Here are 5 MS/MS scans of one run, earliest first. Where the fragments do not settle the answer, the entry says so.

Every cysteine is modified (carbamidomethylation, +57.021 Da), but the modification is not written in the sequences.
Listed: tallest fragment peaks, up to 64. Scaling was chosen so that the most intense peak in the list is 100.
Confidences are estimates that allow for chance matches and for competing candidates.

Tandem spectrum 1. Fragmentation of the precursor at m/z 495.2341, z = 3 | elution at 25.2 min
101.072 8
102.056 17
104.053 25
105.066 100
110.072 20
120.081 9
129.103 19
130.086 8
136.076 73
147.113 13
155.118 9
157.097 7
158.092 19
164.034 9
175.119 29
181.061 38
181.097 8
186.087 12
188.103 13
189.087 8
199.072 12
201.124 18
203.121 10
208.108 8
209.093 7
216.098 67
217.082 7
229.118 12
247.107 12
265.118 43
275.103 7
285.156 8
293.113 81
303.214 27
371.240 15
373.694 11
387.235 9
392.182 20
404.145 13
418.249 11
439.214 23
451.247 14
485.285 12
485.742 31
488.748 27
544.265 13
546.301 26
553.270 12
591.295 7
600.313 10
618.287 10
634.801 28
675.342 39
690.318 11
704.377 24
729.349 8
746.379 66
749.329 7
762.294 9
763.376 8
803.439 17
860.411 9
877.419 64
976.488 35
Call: SQYEVMAEQN(+0.98)RK
Confidence in the match: 98%
Precursor mass error: +2.1 ppm
Bonds covered: 9 of 11
Source protein: Keratin, type I cytoskeletal 19 (KRT19, P08727)
Peak assignments:
101.07 → Imm-Q
102.06 → Imm-E
104.05 → Imm-M
129.10 → y1-H2O
130.09 → y1-NH3
136.08 → Imm-Y
147.11 → y1
188.10 → a2
199.07 → b2-NH3
201.12 → internal-EV-CO
216.10 → b2
229.12 → internal-EV
265.12 → internal-YE-CO
275.10 → internal-YE-H2O
293.11 → internal-YE
303.21 → y2
373.69 → y6 2+
392.18 → internal-YEV
439.21 → y7 2+
488.75 → y8 2+
544.27 → y9-H2O 2+
546.30 → y4
553.27 → y9 2+
634.80 → y10 2+
675.34 → y5
690.32 → y11-NH3 2+
729.35 → y6-NH3
746.38 → y6
877.42 → y7
976.49 → y8

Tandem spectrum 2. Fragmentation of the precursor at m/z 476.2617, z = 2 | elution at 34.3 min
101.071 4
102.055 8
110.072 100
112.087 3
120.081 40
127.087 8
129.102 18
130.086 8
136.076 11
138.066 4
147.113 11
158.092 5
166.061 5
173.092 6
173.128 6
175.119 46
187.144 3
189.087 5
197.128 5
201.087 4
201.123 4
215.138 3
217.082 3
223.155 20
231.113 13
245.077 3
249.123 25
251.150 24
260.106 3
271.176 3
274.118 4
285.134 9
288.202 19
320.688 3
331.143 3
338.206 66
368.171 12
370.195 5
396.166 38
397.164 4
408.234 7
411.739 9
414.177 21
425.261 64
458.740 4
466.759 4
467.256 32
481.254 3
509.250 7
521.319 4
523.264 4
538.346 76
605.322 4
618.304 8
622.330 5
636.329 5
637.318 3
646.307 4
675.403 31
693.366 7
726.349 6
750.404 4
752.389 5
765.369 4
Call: EFHLHLR
Confidence in the match: 99%
Precursor mass error: +0.2 ppm
Bonds covered: 6 of 6
Peak assignments:
102.06 → a1
110.07 → Imm-H
112.09 → Imm-R-NH3
120.08 → Imm-F
158.09 → y1-NH3
175.12 → y1
223.16 → internal-HL-CO
249.12 → a2
251.15 → internal-HL
271.18 → y2-NH3
285.13 → internal-FH
288.20 → y2
338.21 → y5 2+
396.17 → b3-H2O
408.23 → y3-NH3
411.74 → y6 2+
414.18 → b3
425.26 → y3
467.26 → precursor-H2O 2+
509.25 → b4-H2O
521.32 → y4-NH3
538.35 → y4
646.31 → b5-H2O
675.40 → y5

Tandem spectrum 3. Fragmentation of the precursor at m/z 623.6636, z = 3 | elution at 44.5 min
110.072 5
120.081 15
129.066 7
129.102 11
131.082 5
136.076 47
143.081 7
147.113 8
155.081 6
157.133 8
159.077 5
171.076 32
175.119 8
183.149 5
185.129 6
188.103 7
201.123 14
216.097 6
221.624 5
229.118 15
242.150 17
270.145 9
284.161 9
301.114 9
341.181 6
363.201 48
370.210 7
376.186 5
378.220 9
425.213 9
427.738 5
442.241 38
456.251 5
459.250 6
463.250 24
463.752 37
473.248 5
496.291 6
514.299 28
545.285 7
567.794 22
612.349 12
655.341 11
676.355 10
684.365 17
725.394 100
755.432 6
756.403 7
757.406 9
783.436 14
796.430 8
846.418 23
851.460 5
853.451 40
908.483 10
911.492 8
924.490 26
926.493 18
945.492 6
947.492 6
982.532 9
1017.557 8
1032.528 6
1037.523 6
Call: TPTRPHPTGQGSKMFVK
Confidence in the match: 45%
Close rivals: other (confidence 55%)
Peak assignments:
110.07 → Imm-H
120.08 → Imm-F
129.10 → y1-H2O
147.11 → y1
370.21 → y6 2+
456.25 → b4
473.25 → b9 2+
796.43 → y7
924.49 → y8
945.49 → b9

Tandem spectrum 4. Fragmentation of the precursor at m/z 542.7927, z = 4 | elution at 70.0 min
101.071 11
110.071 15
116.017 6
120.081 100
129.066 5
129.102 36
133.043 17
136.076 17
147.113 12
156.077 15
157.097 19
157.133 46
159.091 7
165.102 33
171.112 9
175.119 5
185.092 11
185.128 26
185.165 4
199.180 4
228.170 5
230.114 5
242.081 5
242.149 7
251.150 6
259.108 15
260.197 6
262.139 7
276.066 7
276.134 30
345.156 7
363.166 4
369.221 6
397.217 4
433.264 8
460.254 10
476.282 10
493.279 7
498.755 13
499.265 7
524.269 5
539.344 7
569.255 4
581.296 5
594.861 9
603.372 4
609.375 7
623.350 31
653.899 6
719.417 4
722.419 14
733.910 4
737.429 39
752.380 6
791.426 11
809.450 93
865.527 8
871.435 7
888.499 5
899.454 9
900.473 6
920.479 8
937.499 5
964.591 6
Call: ALLGACDCTQIVKPSGVHLK picked at isotope +1
Confidence in the match: 99%
Bonds covered: 12 of 19
Source protein: Pseudokinase FAM20A (FAM20A, Q96MK3)
Peak assignments:
101.07 → Imm-Q
110.07 → Imm-H
129.10 → y1-H2O
133.04 → Imm-C(cam)
147.11 → y1
157.13 → a2
185.13 → b2
242.15 → internal-LGA
260.20 → y2
369.22 → y7 2+
433.26 → y8 2+
539.34 → y10 2+
581.30 → y15 3+
594.86 → y11-NH3 2+
603.37 → y11 2+
623.35 → y6-NH3
653.90 → y12 2+
719.42 → y7-H2O
733.91 → y13 2+
737.43 → y7
791.43 → y14 2+
865.53 → y8
871.44 → y15 2+
964.59 → y9

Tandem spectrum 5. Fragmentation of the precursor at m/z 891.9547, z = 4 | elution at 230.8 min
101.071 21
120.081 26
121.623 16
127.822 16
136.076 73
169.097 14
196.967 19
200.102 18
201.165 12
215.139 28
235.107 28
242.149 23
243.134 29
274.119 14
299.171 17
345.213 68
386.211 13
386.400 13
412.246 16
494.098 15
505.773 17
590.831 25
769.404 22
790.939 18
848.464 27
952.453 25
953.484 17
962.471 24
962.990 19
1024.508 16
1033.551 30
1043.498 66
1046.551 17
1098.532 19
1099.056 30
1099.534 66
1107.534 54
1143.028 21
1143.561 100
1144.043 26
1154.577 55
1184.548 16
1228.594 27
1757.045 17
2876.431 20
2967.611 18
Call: LEIGQDLIQVAVAQ(+0.98)YADTVRPEFYFNTHPTK
Confidence in the match: 15%
Close rivals: LEIGQDLIQVAVAQYADTVRPEFYFN(+0.98)THPTK (confidence 15%); other (confidence 70%)
Positional isomers that this scan does not fully resolve.
Peak assignments (top candidate):
101.07 → Imm-Q
120.08 → Imm-F
136.08 → Imm-Y
215.14 → a2
235.11 → internal-YA
242.15 → internal-IQ
243.13 → b2
299.17 → internal-IGQ
345.21 → y3
769.40 → b7
1043.50 → y17 2+
1099.53 → y18-NH3 2+
1143.56 → y19 2+
1154.58 → y9
1184.55 → y20-NH3 2+
1228.59 → y21 2+

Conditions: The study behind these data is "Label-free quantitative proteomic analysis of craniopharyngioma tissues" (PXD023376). Species sampled: Homo sapiens. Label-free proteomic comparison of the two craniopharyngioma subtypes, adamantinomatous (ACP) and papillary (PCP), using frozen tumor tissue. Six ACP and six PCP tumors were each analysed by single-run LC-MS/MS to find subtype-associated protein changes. Sample details: material: tumor tissue; clinical group: papillary craniopharyngioma. Protease used: trypsin. The measurements used Q Exactive Plus as the mass spectrometer and HCD for fragmentation.